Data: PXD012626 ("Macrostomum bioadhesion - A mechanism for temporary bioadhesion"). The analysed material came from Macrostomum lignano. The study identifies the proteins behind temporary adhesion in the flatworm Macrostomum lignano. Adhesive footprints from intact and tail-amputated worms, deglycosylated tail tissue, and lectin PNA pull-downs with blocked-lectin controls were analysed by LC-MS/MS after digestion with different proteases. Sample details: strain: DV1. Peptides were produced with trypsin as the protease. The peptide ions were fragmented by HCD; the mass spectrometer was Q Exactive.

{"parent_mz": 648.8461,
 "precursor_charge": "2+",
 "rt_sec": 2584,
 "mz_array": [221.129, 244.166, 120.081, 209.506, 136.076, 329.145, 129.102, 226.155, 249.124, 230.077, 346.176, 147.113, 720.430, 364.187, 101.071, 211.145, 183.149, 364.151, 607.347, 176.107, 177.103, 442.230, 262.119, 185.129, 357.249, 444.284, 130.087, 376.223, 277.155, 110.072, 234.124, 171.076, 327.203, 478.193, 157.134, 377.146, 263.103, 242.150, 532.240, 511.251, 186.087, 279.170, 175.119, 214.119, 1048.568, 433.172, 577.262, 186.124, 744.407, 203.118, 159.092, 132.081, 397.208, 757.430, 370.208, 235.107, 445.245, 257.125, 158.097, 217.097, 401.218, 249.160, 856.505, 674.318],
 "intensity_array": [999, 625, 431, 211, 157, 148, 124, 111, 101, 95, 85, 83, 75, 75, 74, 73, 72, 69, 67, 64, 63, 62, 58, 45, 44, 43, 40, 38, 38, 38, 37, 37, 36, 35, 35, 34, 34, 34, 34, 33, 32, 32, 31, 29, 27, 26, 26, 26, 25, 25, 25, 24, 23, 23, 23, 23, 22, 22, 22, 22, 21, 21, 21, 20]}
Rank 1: TFDNVIYSIPK
Confidence in the match: 99%
PTMs: none; Chemical formula: C61H93N13O18; Monoisotopic mass: 1295.6762 Da; Precursor mass error: +1.2 ppm; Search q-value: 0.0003; Neutral mass: 1295.678 Da
Peaks accounted for:
* 221.129 = a2
* 244.166 = y2
* 120.081 = immonium F
* 136.076 = immonium Y
* 329.145 = int. DNV
* 129.102 = y1-H2O
* 226.155 = y2-H2O
* 249.124 = b2
* 230.077 = int. DN
* 346.176 = int. IYS-H2O
* 147.113 = y1
* 720.430 = y6
* 364.187 = int. IYS
* 211.145 = int. IP
* 183.149 = int. IP-CO
* 364.151 = b3
* 607.347 = y5
* 442.230 = int. DNVI
* 357.249 = y3
* 444.284 = y4
* 130.087 = y1-NH3
* 376.223 = int. VIY
* 277.155 = int. IY
* 327.203 = int. NVI
* 478.193 = b4
* 377.146 = int. FDN
* 263.103 = int. FD
* 214.119 = int. NV
* 1048.568 = y9
* 577.262 = b5
* 186.124 = int. NV-CO
* 235.107 = int. FD-CO
* 249.160 = int. IY-CO